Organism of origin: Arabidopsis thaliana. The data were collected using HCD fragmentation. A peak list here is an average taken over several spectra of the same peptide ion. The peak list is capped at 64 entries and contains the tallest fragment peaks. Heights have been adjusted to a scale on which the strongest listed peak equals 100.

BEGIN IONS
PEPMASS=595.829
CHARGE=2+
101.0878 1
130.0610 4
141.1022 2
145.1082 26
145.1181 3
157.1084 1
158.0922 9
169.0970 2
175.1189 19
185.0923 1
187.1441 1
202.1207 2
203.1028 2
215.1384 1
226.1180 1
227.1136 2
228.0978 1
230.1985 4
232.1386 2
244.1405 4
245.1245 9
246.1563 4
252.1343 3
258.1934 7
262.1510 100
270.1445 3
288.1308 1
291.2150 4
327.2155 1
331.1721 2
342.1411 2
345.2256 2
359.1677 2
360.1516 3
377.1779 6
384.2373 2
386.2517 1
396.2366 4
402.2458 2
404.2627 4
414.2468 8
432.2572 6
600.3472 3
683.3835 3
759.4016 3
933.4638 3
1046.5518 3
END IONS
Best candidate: [+144.1021]-LSSPATLN[+0.9840]SR [99%]
PTMs: an iTRAQ 4-plex tag on the N-terminus and deamidation on N8; Formula: C47[13C]3H87N14[15N]O18; Matched intensity: 85%; Bond coverage: 7 of 9
Fragment matches:
ion	m/z
int. PA-CO	141.1022
intact tag	145.1082
y1-H2O	157.1084
y1-NH3	158.0922
int. PA	169.0970
y1	175.1189
int. SP	185.0923
int. TL-CO	187.1441
int. TL	215.1384
a1	230.1985
y2-H2O	244.1405
y2-NH3	245.1245
int. PAT-H2O	252.1343
b1	258.1934
y2	262.1510
int. PAT	270.1445
b2-H2O	327.2155
b2	345.2256
y3-H2O	359.1677
y3-NH3	360.1516
y3	377.1779
a3	404.2627
b3-H2O	414.2468
b3	432.2572
b5	600.3472
b6-H2O	683.3835
y7	759.4016
y9	933.4638